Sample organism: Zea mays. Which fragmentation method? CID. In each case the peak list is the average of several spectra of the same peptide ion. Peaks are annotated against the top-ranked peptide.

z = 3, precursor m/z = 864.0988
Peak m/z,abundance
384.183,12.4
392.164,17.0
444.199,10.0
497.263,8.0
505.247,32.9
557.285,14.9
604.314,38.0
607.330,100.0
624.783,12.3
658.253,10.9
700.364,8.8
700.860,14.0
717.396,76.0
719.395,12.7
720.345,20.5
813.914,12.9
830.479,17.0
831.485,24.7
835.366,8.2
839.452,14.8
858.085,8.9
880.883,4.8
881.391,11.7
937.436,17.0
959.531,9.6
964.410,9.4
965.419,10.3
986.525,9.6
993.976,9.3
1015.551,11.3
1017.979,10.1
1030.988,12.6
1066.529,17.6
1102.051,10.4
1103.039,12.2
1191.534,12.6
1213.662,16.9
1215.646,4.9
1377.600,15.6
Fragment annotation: y3 at 392.164 | y4 at 505.247 | y5 at 604.314 | y6 at 717.396 | y7 at 830.479 | y9 at 1015.551 | y11 at 1213.662 | y11++ at 607.330 | y13++ at 700.364 | y15++ at 813.914 | b5 at 444.199 | b6 at 557.285 | b7 at 720.345 | b8 at 835.366 | b9 at 964.410 | b11 at 1191.534 | b13 at 1377.600 | prec-H2O+++ at 858.085 | int. PTGQ at 384.183 | int. PTGQI at 497.263 | y13++ 13C at 700.860 | b9 13C at 965.419
Candidate: ALGDSLYDENLGEPTGQILVIC[Carbamidomethyl]GR (0.99)